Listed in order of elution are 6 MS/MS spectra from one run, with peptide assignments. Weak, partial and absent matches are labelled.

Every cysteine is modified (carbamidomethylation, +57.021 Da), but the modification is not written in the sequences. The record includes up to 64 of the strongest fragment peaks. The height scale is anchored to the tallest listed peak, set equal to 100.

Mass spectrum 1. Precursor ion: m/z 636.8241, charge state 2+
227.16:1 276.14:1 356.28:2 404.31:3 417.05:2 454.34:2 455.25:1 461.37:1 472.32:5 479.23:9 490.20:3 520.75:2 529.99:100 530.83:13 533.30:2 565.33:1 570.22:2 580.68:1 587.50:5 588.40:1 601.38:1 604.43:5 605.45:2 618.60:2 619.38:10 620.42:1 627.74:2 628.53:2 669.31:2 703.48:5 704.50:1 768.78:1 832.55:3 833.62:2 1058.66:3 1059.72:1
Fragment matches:
- y3 +KTR, 404.31
- y4 +E, 533.30
- y5 +A, 604.43
- y6 +V, 703.48
- y7 +E, 832.55
- y7^2+, 417.05
- y9 +PE, 1058.66
- y9^2+, 529.99
- b5, 570.22
- y8-H2O^2+, 472.32
- prec-H2O^2+, 627.74
- y5 isotope, 605.45
- y6 isotope, 704.50
- y7 isotope, 833.62
- y9 isotope, 1059.72
Interpretation: VDPEEVAEKTR, probability 99%
Cleavages seen: 6 of 10 | From protein: Bifunctional malic/malolactic enzyme (ytsJ, O34962) | Residues: 393-403 | Cleavage: one end was not made by the enzyme

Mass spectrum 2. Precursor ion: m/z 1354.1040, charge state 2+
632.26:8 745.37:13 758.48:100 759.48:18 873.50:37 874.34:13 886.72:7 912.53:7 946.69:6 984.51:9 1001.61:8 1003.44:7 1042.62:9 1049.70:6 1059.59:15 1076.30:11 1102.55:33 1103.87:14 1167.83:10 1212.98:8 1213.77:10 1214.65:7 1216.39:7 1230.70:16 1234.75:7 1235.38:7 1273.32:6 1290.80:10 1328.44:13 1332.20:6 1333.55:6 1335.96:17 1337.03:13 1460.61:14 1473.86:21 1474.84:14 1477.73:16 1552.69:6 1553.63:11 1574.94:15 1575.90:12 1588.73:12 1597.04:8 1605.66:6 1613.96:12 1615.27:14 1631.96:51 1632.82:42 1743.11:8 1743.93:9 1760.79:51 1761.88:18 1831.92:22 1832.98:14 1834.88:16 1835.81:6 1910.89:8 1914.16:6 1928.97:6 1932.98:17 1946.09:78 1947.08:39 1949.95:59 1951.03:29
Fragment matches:
- y7, 758.48
- y8 +D, 873.50
- y9 +Q, 1001.61
- y10 +T, 1102.55
- y11 +Q, 1230.70
- y13 +NE, 1473.86
- y14 +T, 1574.94
- y15 +G, 1631.96
- y16 +E, 1760.79
- y17 +A, 1831.92
- y18 +N, 1946.09
- b12, 1234.75
- b14 +NE, 1477.73
- b15 +Q, 1605.66
- b17 +TQ, 1834.88
- b18 +D, 1949.95
- y9-NH3, 984.51
- y11-NH3, 1213.77
- y16-NH3, 1743.93
- y18-NH3, 1928.97
- b6-NH3, 632.26
- b7-NH3, 745.37
- b10-NH3, 1059.59
- b14-NH3, 1460.61
- b15-NH3, 1588.73
- b18-NH3, 1932.98
- y7 isotope, 759.48
- y8 isotope, 874.34
- y11-NH3 isotope, 1214.65
- y13 isotope, 1474.84
- y14 isotope, 1575.90
- y15 isotope, 1632.82
- y16 isotope, 1761.88
- y17 isotope, 1832.98
- b17 isotope, 1835.81
- y18 isotope, 1947.08
- b18 isotope, 1951.03
Interpretation: AGNNEYINAEGTNEQTQDPSAQEVK, probability 90%
Cleavages seen: 11 of 24 | From protein: Glycine betaine transport ATP-binding protein OpuAA (opuAA, P46920) | Residues: 394-418 | Cleavage: one end was not made by the enzyme

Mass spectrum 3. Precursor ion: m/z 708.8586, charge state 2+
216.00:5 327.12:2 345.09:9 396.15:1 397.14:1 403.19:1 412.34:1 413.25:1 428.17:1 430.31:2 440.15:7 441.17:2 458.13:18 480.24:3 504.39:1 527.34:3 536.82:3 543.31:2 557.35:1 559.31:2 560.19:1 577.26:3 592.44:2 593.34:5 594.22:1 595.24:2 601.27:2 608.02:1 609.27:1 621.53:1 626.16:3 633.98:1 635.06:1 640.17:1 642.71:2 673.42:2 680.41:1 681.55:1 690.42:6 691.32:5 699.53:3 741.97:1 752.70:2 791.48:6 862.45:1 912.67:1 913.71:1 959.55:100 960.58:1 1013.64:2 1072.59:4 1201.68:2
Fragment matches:
- y6, 791.48
- y8 +PA, 959.55
- y8^2+, 480.24
- y9 +I, 1072.59
- y9^2+, 536.82
- b2 +NT, 216.00
- b3 +E, 345.09
- b4 +I, 458.13
- b6 +PA, 626.16
- y4-H2O, 577.26
- b3-H2O, 327.12
- b4-H2O, 440.15
- a5, 527.34
- y8 isotope, 960.58
Interpretation: NTEIPAPVQYER, probability 99%
Cleavages seen: 4 of 11 | From protein: NADPH dehydrogenase (namA, P54550) | Residues: 325-336 | Cleavage: one end was not made by the enzyme

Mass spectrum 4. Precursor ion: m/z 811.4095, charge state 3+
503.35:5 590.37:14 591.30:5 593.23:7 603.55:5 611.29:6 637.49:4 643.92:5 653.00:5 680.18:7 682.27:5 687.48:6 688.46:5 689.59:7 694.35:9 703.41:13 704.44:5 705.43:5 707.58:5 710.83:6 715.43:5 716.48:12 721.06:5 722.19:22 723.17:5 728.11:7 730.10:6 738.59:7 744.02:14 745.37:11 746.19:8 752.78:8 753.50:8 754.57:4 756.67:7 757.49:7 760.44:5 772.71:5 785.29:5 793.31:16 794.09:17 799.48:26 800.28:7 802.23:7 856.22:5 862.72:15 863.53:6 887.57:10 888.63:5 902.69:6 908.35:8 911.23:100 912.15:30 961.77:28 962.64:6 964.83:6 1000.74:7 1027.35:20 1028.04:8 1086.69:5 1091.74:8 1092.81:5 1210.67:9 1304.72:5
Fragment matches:
- y4, 503.35
- y5 +S, 590.37
- y6 +L, 703.41
- y8 +AL, 887.57
- y9 +I, 1000.74
- y16^2+, 911.23
- y18^2+ +MT, 1027.35
- y19^2+ +Q, 1091.74
- b5, 611.29
- b20^3+, 753.50
- y7-NH3, 799.48
- y5 isotope, 591.30
- y6 isotope, 704.44
- y8 isotope, 888.63
Interpretation: YSQMTPHELN[Deamidated]TEIALLSEKAR, probability 60%; or YSQMTPHELNTEIALLSEKAR with an M+1 precursor, probability 25%; or YSQ[Deamidated]MTPHELNTEIALLSEKAR, probability 5%
From protein: Uncharacterized protein YfhH (yfhH, O31576) | Residues: 5-25

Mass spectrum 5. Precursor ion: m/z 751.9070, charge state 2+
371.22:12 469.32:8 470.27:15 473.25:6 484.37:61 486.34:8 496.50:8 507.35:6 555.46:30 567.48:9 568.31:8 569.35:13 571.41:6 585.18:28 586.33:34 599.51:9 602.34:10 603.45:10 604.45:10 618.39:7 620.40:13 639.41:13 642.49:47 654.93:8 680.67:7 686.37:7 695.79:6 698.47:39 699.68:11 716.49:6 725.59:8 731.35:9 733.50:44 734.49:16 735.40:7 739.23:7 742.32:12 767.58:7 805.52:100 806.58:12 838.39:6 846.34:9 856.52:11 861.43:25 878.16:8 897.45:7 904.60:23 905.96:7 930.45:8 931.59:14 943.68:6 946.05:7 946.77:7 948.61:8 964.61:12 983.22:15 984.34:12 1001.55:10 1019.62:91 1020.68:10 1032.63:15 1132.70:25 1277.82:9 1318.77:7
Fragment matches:
- y5, 555.46
- y6 +S, 642.49
- y7 +Y, 805.52
- y8 +V, 904.60
- y9 +D, 1019.62
- y10 +I, 1132.70
- y12 +GE, 1318.77
- b4, 371.22
- b6 +ID, 599.51
- b7 +V, 698.47
- b8 +Y, 861.43
- b9 +S, 948.61
- b9-H2O, 930.45
- b10-H2O, 1001.55
- a6, 571.41
- y4 or b5, 484.37
- y7 isotope, 806.58
- y9 isotope, 1020.68
Interpretation: IAGEIDVYSAPVLR, probability 99%
Cleavages seen: 7 of 13 | From protein: Anti-sigma-B factor antagonist (rsbV, P17903) | Residues: 18-31 | Cleavage: one end was not made by the enzyme

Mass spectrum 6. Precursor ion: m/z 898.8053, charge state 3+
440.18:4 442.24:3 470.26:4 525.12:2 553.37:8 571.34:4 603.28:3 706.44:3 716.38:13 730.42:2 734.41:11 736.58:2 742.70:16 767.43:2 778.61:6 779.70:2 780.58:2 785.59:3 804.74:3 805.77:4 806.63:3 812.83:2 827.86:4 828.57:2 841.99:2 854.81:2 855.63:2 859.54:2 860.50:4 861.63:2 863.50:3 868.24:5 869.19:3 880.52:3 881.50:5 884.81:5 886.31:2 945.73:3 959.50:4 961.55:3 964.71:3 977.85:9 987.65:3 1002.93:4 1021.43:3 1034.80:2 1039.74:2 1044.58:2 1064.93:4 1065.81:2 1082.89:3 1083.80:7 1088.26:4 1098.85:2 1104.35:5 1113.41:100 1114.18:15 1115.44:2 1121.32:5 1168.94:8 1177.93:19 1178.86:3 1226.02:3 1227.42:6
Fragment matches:
- y18^2+, 977.85
- y21^2+ +PSS, 1113.41
- y21^3+, 742.70
- y22^2+ +E, 1177.93
- b5, 470.26
Interpretation: GIAVEPSSGEIVSPAEGEVIQIFHTK, probability 90%
Cleavages seen: 3 of 25 | From protein: Phosphotransferase enzyme IIA component PtsA (ptsA, P50829) | Residues: 47-72 | Cleavage: one end was not made by the enzyme

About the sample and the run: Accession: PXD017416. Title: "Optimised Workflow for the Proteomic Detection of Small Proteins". Species of origin: Bacillus subtilis subsp. subtilis str. 168. Sample conditions: strain: 168 trp+; material: cells (intracellular proteins); extract: Arg-C digest; method: LTQ Orbitrap Elite, CID. Frag. method: CID. Fragment tolerance: 0.5 m/z.